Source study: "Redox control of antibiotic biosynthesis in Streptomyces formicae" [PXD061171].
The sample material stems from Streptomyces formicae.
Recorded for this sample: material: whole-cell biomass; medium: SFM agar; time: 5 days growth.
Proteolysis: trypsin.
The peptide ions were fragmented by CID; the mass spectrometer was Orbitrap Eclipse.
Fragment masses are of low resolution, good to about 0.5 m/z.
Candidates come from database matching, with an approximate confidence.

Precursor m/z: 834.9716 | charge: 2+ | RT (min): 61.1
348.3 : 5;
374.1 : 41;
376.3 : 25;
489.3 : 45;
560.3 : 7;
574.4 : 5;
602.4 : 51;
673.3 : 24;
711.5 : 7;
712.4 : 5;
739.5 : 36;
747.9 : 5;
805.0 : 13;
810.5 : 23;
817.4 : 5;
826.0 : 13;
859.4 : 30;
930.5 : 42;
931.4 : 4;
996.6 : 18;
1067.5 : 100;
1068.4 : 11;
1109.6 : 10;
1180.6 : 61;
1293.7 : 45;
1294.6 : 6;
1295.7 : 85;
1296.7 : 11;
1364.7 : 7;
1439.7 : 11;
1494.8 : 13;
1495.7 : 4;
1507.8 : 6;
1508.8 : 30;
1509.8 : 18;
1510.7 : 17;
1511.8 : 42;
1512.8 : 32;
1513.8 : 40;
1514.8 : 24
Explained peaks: 374.1 y3 +QAR, 560.3 y5 +AD, 673.3 y6 +I, 859.4 y8 +GE, 930.5 y9 +A, 1067.5 y10 +H, 1180.6 y11 +L, 1293.7 y12 +L, 376.3 b1 +[TMTpro]-A, 602.4 b3 +LL, 739.5 b4 +H, 810.5 b5 +A, 996.6 b7 +GE, 1109.6 b8 +I, 1295.7 b10 +AD, 1494.8 b12 +QA, 747.9 b12²⁺, 348.3 a1, 574.4 a3, 711.5 a4, 489.3 b2 or y4, 826.0 precursor-H2O²⁺, 931.4 y9 isotope, 1068.4 y10 isotope, 1294.6 y12 isotope, 1296.7 b10 isotope, 1495.7 b12 isotope
Top hit: [TMTpro]-ALLHAGEIADQAR (confident)
Elemental formula: C66[13C]7H122N20[15N]2O22
Monoisotopic mass: 1667.9280 Da
Error: +0.4 ppm
Explained intensity: 74%
Bonds covered: 9 of 12
Measured neutral mass: 1667.929 Da